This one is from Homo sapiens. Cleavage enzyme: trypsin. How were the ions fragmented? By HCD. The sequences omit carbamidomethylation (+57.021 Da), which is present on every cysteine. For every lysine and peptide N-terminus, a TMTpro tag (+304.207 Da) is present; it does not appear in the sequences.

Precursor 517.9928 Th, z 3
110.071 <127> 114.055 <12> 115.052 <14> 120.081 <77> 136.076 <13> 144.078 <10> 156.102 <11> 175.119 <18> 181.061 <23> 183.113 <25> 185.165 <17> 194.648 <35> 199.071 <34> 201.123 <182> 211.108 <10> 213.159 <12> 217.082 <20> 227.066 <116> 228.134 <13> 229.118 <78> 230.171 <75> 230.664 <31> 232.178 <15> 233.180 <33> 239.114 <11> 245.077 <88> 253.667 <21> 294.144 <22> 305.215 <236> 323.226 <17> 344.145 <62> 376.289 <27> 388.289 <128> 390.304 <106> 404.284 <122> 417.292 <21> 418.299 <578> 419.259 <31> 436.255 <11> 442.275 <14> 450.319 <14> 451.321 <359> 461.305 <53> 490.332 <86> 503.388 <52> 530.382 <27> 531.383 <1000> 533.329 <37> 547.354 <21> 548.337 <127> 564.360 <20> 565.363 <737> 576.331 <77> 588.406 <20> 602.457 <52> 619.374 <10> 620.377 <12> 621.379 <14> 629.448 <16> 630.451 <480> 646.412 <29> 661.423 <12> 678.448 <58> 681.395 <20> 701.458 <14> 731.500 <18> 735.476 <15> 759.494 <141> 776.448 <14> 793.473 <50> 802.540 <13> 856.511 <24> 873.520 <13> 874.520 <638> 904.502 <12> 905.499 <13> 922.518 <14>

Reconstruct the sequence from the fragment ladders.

The precursor sits at m/z 517.9928 with charge 3+, so the neutral mass is 1550.957 Da.

y fragments, read from the C-terminus, starting with one water and one proton (19.018):
y1 451.321: +432.303 = K(+304.21)
y2 565.363: +114.042 = N
y3 678.448: +113.085 = L/I
y4 793.473: +115.025 = D
y5 922.518: +129.045 = E
From the final y ion to the full peptide (MH+): 629.45 = a gap of unknown composition

The b-ion series, read from the N-terminus, with a start of 1.007 (one proton):
b1 418.299: +417.292 = L/I with the terminal +304.21
b2 531.383: +113.084 = L/I
b3 630.451: +99.068 = V
b4 759.494: +129.043 = E
b5 874.520: +115.026 = D
Delta mass, final b ion to full peptide (MH+ minus water): 659.43 = a gap of unknown composition

The matching peptide is LLVEDINK; 1550.953 Da is its calculated mass. These steps cannot tell L from I.

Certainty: 99%
Peak identities:
  185.165 internal LV-CO
  201.123 internal VE-CO
  211.108 internal VE-H2O
  213.159 internal LV
  217.082 internal ED-CO
  227.066 internal ED-H2O
  228.134 internal IN
  229.118 internal VE
  245.077 internal ED
  305.215 tag ion
  344.145 internal VED
  390.304 a1
  418.299 b1
  451.321 y1
  503.388 a2
  531.383 b2
  547.354 y2-H2O
  548.337 y2-NH3
  565.363 y2
  602.457 a3
  630.451 b3
  661.423 y3-NH3
  678.448 y3
  731.500 a4
  759.494 b4
  776.448 y4-NH3
  793.473 y4
  856.511 b5-H2O
  874.520 b5
  904.502 y5-H2O
  905.499 y5-NH3
  922.518 y5